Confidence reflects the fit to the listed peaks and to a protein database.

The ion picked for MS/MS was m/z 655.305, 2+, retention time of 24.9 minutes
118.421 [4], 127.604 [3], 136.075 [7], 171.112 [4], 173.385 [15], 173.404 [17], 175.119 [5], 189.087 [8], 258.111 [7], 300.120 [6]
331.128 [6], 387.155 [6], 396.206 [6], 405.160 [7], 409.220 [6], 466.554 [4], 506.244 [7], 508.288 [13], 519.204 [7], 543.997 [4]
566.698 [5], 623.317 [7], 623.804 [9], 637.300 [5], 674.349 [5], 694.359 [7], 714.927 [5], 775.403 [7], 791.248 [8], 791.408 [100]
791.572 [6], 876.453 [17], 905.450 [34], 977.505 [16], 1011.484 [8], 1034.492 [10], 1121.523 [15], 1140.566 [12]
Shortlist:
  TSSENPADVAYR | secure, 99%
Mods: none
Elemental formula: C54H84N16O22
Explained intensity: 61%
Bonds covered: 9 of 11
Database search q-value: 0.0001
Protein: Putative glycosyltransferase EpsE (epsE2, A0A0D8FY87)
Location: 154-165
Protein's organism: Ferrimicrobium acidiphilum
Precursor neutral mass: 1308.595 Da
Order not fixed by the main ion series: T1-S2, A10-Y11
Peaks accounted for:
136.08	Y immonium
171.11	int(VA)
175.12	y1
189.09	b2
258.11	b3-H2O
331.13	int(SEN)
387.16	b4-H2O
396.21	y7^2
405.16	b4
409.22	y3
508.29	y4
519.20	b5
623.32	y5
694.36	y6
791.41	y7
905.45	y8
1034.49	y9
1121.52	y10

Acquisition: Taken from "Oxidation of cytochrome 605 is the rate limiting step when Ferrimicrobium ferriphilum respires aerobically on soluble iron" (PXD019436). Species sampled: Ferrimicrobium acidiphilum DSM 19497. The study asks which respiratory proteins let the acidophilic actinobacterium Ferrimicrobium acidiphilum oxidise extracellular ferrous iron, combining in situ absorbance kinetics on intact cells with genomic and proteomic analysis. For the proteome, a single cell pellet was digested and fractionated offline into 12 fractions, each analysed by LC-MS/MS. Sample conditions: run type: fraction series; strain: DSM 19497; material: cells; fraction: basic reverse phase fraction 02. Cleaved with trypsin. Precursors were fragmented using HCD; instrument: Orbitrap Fusion.